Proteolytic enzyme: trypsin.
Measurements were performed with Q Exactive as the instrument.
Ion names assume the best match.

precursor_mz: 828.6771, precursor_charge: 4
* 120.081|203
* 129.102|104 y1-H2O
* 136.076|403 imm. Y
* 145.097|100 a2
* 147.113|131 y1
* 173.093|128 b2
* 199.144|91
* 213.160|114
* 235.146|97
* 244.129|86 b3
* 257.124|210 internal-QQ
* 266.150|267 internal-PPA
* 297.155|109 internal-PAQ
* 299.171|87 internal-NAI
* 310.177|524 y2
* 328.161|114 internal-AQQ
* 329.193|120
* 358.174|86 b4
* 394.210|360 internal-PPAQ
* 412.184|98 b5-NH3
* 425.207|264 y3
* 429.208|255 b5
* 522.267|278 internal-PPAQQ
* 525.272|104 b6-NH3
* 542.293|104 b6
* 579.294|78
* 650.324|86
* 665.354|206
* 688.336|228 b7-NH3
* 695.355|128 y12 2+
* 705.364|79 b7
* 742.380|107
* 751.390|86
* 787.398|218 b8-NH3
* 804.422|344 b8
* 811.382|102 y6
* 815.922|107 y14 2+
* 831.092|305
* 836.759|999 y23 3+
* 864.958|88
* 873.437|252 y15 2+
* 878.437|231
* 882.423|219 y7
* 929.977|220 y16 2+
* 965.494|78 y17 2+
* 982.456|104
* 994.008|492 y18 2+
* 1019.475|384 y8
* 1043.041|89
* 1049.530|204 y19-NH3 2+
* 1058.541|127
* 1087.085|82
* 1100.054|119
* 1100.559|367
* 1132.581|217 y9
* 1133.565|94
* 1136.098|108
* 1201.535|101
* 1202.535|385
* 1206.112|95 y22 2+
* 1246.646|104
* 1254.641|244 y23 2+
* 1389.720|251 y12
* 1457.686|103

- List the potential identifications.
  TAANAIYVPPAQQGAIDLQSGILHAEEKDYK (near certain, 99%)

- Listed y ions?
  y1, y2, y3, y6, y7, y8, y9, y12, y14, y15, y16, y17, y18, y22 and y23.

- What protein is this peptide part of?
  SEC7 domain-containing protein (A0A3Q7GH03), residues 196 to 226; number of other genes with the same peptide: 1.

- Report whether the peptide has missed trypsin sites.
  Yes, 1: after K28.